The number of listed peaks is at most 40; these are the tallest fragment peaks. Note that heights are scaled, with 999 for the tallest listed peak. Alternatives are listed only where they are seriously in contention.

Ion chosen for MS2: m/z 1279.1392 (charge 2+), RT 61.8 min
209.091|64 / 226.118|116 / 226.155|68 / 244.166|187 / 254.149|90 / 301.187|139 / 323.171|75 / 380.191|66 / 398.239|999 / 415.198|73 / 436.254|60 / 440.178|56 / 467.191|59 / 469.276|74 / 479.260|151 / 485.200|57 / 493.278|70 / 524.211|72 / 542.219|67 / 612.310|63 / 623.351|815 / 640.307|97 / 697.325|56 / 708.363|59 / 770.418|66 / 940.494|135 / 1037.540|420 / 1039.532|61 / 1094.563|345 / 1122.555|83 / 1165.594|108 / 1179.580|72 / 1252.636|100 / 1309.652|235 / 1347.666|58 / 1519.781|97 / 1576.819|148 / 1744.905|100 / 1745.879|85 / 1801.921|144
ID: GSDGSVGPVGPAGPIGSAGPP[Oxidation]GFPGAPGPK
Certainty: likely, 75%
Measured neutral mass: 2556.264 Da
Annotation:
- y2, 244.17
- y3, 301.19
- y4, 398.24
- y5, 469.28
- y7, 623.35
- y8, 770.42
- y10, 940.49
- y11, 1037.54
- y12, 1094.56
- y13, 1165.59
- y14, 1252.64
- y15, 1309.65
- y17, 1519.78
- y18, 1576.82
- y20, 1744.91
- y21, 1801.92
- y2-H2O, 226.16
- b6-H2O, 485.20
- b7-H2O, 542.22
- internal GPA, 226.12
- internal VGP, 254.15
- internal PAGP, 323.17
- internal PGAPG, 380.19
- internal PP[Oxidation]GF, 415.20
- internal PAGPI, 436.25
- internal PVGPAG, 479.26
- internal PAGPIG, 493.28

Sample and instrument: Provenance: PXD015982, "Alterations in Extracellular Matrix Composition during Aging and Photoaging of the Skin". organism=Homo sapiens. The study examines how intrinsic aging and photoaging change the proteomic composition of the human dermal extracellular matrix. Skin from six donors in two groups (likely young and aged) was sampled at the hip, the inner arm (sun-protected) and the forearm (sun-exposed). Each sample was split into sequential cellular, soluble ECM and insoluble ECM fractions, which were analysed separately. Sample conditions: material: skin, inner arm (sun-protected); extract: insoluble ECM fraction (CNBr digest). Digestion enzyme: trypsin. Recorded on LTQ Orbitrap Velos.